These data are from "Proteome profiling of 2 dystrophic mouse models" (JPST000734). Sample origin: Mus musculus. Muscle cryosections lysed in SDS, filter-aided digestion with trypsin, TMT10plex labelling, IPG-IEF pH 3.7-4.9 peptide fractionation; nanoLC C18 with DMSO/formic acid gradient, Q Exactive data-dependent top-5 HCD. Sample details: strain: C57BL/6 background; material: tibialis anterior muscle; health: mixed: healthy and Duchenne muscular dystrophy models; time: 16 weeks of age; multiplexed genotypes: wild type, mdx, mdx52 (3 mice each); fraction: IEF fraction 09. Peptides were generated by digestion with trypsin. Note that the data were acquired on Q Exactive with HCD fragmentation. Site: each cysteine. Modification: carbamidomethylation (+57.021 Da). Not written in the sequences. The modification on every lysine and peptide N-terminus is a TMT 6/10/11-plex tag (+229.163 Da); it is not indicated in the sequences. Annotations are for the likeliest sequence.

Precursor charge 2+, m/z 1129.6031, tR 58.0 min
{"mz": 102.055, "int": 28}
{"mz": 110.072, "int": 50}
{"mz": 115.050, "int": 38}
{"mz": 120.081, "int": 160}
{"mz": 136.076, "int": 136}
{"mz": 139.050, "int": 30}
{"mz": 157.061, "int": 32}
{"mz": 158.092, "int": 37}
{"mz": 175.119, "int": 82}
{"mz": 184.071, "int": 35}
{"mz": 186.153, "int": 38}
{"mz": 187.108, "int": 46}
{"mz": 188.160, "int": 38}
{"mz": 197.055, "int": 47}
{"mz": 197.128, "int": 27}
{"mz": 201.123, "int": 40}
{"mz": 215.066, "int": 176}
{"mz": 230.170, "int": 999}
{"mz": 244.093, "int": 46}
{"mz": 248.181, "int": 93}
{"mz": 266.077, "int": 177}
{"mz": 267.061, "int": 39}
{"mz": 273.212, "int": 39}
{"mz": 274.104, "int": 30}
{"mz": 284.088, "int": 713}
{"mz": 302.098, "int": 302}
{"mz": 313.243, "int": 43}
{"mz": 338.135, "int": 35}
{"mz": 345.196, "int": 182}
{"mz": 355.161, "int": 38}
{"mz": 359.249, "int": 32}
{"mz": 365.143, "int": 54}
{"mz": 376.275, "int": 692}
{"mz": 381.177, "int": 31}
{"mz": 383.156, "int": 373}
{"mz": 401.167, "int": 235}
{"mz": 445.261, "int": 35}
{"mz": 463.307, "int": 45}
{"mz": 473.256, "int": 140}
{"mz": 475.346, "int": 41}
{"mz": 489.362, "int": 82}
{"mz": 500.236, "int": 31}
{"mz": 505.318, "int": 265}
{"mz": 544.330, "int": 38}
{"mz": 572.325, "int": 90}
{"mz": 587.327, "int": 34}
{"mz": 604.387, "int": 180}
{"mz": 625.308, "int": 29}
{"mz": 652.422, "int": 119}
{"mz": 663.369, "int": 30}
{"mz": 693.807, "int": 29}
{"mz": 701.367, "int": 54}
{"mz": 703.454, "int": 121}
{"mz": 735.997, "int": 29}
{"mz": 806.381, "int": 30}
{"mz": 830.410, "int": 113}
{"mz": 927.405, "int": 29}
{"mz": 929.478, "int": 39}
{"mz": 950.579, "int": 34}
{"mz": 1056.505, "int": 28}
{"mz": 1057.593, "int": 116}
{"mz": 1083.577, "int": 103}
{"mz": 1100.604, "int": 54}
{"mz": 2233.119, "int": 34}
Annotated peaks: 102.055 imm E; 136.076 imm Y; 230.170 tag ion; 345.196 b1; 359.249 y1-NH3; 376.275 y1; 445.261 a2; 473.256 b2; 489.362 y2; 544.330 a3; 572.325 b3; 652.422 y3; 701.367 b4; 830.410 b5; 929.478 b6; 950.579 y6
Peptide candidates:
* DQVEEVTYDVAQYIK (99%)
Modified residues: only the fixed ones | Explained intensity: 39% | Cleavages seen: 10 of 14 | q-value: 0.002 | Protein match: Ras association domain-containing protein 2 (Rassf2, Q8BMS9) | Position in protein: 263-277 | Protein's organism: Mus musculus | Measured neutral mass: 2257.192 Da